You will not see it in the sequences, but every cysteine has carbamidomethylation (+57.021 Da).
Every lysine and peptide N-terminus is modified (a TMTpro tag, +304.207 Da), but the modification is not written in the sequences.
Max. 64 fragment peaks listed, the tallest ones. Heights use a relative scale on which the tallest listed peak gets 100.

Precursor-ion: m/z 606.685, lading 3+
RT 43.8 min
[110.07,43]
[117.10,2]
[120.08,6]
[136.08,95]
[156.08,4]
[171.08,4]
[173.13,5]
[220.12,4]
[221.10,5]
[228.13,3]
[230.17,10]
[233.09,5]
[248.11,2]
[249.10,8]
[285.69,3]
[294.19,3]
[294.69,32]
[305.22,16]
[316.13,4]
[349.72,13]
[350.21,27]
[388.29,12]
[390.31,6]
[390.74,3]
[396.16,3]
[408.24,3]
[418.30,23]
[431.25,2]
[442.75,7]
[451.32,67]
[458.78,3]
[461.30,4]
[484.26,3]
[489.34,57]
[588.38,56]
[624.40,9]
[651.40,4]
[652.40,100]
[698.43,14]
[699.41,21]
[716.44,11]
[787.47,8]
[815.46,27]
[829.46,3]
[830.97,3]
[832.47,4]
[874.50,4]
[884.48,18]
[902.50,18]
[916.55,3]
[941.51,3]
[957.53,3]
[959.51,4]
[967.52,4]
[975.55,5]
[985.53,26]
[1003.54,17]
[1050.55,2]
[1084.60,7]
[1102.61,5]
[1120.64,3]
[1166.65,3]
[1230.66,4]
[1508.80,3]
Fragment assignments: 451.32 = y1; 588.38 = y2; 294.69 = y2^2; 716.44 = y3; 916.55 = y5; 458.78 = y5^2; 1166.65 = y7; 418.30 = b1; 489.34 = b2; 652.40 = b3; 815.46 = b4; 902.50 = b5; 1003.54 = b6; 1102.61 = b7; 1230.66 = b8; 698.43 = y3-H2O; 699.41 = y3-NH3; 350.21 = y3-NH3^2; 884.48 = b5-H2O; 985.53 = b6-H2O; 1084.60 = b7-H2O; 390.31 = a1; 624.40 = a3; 787.47 = a4; 874.50 = a5; 975.55 = a6; 228.13 = internal VQ; 110.07 = imm. H; 136.08 = imm. Y; 305.22 = tag ion
Best match: LAYYSTVQHK
Conf.: 0.99
Other possibilities: nothing close
Calculated monoisotopic mass: 1817.0333 Da; Share of listed intensity explained: 83%; Bonds covered: 9 of 9; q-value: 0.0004; Organism: Homo sapiens; Neutral mass: 1817.033 Da; Residues whose order the peaks leave open: none

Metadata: Taxon: Homo sapiens. Sample details: material: cells. The peptides result from digestion with trypsin. The spectra were recorded with HCD fragmentation.